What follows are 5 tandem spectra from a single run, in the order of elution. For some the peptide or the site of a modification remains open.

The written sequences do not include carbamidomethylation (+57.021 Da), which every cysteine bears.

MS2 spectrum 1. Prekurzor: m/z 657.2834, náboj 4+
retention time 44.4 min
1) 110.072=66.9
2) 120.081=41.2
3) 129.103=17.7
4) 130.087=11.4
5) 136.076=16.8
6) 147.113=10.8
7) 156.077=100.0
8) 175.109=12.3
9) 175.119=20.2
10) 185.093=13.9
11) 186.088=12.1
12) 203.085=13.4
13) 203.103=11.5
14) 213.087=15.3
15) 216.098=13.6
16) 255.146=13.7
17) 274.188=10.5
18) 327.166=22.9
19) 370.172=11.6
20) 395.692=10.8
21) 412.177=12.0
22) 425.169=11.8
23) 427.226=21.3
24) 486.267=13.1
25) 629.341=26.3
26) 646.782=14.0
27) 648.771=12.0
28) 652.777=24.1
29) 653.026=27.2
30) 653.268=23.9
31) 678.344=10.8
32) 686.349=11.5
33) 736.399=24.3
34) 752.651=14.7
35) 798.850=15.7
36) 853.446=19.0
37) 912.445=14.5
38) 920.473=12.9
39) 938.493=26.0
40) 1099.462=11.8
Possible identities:
  (+42.01)-DGRGMGGHGYGGAGDASSGFHGGHFVH, tentative
Fragment annotation: imm. H = 110.072 | imm. F = 120.081 | imm. Y = 136.076 | y(1) = 156.077 | b(3)(2+) = 186.088 | y(2) = 255.146 | y(6)(2+) = 327.166 | y(7)(2+) = 395.692 | precursor-H2O(4+) = 652.777 | precursor-NH3(4+) = 653.026 | y(24)(3+) = 752.651 | y(17)(2+) = 798.850

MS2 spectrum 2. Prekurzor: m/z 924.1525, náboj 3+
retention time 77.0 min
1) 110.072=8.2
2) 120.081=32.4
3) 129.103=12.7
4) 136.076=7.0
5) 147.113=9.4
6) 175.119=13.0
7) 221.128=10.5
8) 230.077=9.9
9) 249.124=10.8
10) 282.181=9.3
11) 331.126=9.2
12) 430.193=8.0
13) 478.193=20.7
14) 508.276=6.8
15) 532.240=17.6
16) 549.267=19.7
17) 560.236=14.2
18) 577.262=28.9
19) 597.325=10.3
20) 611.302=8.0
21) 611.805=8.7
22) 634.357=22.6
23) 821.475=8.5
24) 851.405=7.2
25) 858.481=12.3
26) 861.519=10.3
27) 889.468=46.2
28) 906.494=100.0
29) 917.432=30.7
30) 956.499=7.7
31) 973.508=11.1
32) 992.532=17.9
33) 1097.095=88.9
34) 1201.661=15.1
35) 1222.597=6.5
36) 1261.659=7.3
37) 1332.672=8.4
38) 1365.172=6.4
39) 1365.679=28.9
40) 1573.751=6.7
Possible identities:
  FTDNVPALVQGFHAAPQDVKPNYLK picked at isotope +1, fairly confident
Molecular formula: C128H193N33O36; Share of listed intensity explained: 48%; Species: Homo sapiens
Fragment annotation: imm. H = 110.072 | imm. F = 120.081 | y(1)-H2O = 129.103 | imm. Y = 136.076 | y(1) = 147.113 | a(2) = 221.128 | b(2) = 249.124 | internal PAL = 282.181 | internal TDN = 331.126 | internal TDNV = 430.193 | b(4) = 478.193 | a(5) = 549.267 | b(5)-NH3 = 560.236 | b(5) = 577.262 | y(5) = 634.357 | y(7) = 861.519 | y(17)(2+) = 956.499 | y(20)(2+) = 1097.095 | y(10) = 1201.661

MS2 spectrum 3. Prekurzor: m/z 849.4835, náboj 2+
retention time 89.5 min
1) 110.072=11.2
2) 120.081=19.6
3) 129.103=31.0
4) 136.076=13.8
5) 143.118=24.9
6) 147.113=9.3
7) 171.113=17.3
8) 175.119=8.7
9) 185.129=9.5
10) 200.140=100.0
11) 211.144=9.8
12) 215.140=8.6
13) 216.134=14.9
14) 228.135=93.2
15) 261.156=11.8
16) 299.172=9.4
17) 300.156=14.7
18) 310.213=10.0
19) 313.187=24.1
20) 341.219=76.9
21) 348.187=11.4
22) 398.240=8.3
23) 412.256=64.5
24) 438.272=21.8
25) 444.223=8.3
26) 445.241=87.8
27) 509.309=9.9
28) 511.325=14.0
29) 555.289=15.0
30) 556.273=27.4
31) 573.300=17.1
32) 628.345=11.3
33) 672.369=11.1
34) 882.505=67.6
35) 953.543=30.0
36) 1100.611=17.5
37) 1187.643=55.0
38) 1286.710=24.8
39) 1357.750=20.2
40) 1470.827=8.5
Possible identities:
  NILAVSFAPLVQPSKN, confident
Molecular formula: C78H128N20O22; Share of listed intensity explained: 86%; Species: Homo sapiens
Fragment annotation: imm. F = 120.081 | internal AV-CO = 143.118 | internal AV = 171.113 | internal LA = 185.129 | a(2) = 200.140 | internal PL = 211.144 | internal SK = 216.134 | b(2) = 228.135 | y(2) = 261.156 | internal PLV = 310.213 | internal PSK = 313.187 | b(3) = 341.219 | y(3) = 348.187 | b(4) = 412.256 | internal PLVQ = 438.272 | y(4) = 445.241 | b(5) = 511.325 | y(5)-H2O = 555.289 | y(5)-NH3 = 556.273 | y(5) = 573.300 | y(6) = 672.369 | y(8) = 882.505 | y(9) = 953.543 | y(10) = 1100.611 | y(11) = 1187.643 | y(12) = 1286.710 | y(13) = 1357.750 | y(14) = 1470.827

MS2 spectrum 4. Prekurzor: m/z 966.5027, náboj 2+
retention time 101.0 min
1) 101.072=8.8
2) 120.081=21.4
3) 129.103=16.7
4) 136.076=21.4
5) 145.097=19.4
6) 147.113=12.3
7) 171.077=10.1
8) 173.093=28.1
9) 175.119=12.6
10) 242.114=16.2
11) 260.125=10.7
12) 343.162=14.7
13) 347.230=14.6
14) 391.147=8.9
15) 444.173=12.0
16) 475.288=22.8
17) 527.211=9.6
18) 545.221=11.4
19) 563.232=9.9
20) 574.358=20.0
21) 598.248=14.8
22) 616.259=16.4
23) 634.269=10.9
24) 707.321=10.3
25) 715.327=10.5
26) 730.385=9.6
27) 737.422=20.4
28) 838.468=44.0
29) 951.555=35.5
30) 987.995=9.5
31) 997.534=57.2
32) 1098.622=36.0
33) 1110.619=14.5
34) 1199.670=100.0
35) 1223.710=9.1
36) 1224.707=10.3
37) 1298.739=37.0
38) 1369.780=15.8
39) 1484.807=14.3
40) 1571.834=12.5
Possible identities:
  TASTSDAVTFITYVQSLK, confident
Molecular formula: C86H138N20O30; Share of listed intensity explained: 77%; Species: Homo sapiens
Fragment annotation: imm. Q = 101.072 | imm. F = 120.081 | y(1)-H2O = 129.103 | imm. Y = 136.076 | a(2) = 145.097 | y(1) = 147.113 | b(2) = 173.093 | b(3)-H2O = 242.114 | b(3) = 260.125 | b(4)-H2O = 343.162 | y(3) = 347.230 | internal STSD = 391.147 | y(4) = 475.288 | b(6)-H2O = 545.221 | b(6) = 563.232 | y(5) = 574.358 | b(7)-H2O = 616.259 | b(7) = 634.269 | b(8)-H2O = 715.327 | y(6) = 737.422 | y(7) = 838.468 | y(8) = 951.555 | y(9) = 1098.622 | y(10) = 1199.670 | y(11) = 1298.739 | y(12) = 1369.780 | y(13) = 1484.807 | y(14) = 1571.834

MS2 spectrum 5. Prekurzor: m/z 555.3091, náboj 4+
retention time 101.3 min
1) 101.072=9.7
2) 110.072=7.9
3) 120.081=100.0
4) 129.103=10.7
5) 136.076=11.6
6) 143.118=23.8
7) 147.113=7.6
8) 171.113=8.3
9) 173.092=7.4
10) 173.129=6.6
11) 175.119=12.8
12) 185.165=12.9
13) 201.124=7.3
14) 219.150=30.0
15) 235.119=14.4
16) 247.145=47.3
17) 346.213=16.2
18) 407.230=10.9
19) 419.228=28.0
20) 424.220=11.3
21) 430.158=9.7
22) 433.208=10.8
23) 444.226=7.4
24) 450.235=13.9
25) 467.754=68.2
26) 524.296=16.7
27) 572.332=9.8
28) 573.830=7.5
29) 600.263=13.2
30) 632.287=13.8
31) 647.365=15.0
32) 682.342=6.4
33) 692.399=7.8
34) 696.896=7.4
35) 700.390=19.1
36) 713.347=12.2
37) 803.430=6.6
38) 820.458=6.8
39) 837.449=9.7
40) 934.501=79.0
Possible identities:
  AVQDADLLVFVIPHQFIHR, confident
Molecular formula: C104H160N28O26; Share of listed intensity explained: 78%; Species: Homo sapiens
Fragment annotation: imm. Q = 101.072 | imm. H = 110.072 | imm. F = 120.081 | a(2) = 143.118 | b(2) = 171.113 | y(1) = 175.119 | internal VF-CO = 219.150 | internal PH = 235.119 | internal VF = 247.145 | internal VFV = 346.213 | y(6)(2+) = 419.228 | internal QDAD = 430.158 | y(7)(2+) = 467.754 | y(8)(2+) = 524.296 | y(4) = 572.332 | y(9)(2+) = 573.830 | b(6) = 600.263 | y(10)(2+) = 647.365 | y(11)(2+) = 696.896 | y(5) = 700.390 | b(7) = 713.347 | y(6) = 837.449 | y(7) = 934.501

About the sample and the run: The sample derives from Homo sapiens. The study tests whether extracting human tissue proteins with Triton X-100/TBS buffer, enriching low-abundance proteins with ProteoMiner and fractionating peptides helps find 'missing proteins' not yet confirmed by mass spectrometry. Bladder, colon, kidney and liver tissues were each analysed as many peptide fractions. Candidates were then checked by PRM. Sample details: material: bladder tissue; method: LC-MS/MS, Q Exactive HF. Peptides were fragmented with HCD.